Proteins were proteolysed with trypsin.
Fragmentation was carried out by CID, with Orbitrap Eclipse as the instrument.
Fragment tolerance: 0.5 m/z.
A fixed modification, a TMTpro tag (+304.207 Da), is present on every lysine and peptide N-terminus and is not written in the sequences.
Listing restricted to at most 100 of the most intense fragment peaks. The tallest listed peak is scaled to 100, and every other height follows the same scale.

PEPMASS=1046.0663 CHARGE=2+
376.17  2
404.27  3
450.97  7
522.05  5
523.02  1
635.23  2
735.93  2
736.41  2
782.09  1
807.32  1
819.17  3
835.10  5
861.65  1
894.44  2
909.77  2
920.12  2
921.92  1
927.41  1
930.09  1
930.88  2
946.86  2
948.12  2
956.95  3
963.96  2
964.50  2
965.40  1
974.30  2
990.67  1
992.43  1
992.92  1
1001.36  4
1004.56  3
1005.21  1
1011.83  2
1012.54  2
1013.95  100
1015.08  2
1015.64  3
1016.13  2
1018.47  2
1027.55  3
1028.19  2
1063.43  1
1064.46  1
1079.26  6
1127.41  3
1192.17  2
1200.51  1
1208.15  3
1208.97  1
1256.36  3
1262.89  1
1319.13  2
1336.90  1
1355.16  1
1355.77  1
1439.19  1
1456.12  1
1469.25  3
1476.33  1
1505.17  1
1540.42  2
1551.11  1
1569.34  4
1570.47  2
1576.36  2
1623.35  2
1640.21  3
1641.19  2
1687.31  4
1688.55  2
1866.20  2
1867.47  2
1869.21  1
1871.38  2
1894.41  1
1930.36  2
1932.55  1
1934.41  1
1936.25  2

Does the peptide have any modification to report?
Yes. To be listed: oxidation on M9.

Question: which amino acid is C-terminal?
Lysine [K].

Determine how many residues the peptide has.
13 residues.

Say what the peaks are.
m/z 450.97: y1
m/z 1079.26: b7
m/z 835.10: b5
m/z 522.05: y2
m/z 1569.34: b11
m/z 1256.36: y8
m/z 1208.15: b8
m/z 1127.41: y7
m/z 635.23: y3
m/z 1012.54: y6
m/z 376.17: a1
m/z 1540.42: y11
m/z 1570.47: b11 isotope
m/z 1208.97: b8 isotope

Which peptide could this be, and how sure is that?
- VFANVEDEM(+15.99)TIAK	99%

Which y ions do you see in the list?
y1, y2, y3, y6, y7, y8 and y11.

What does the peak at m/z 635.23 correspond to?
At m/z 635.23 the ion is y3, which denotes the last 3 residues (IAK), charge 1+.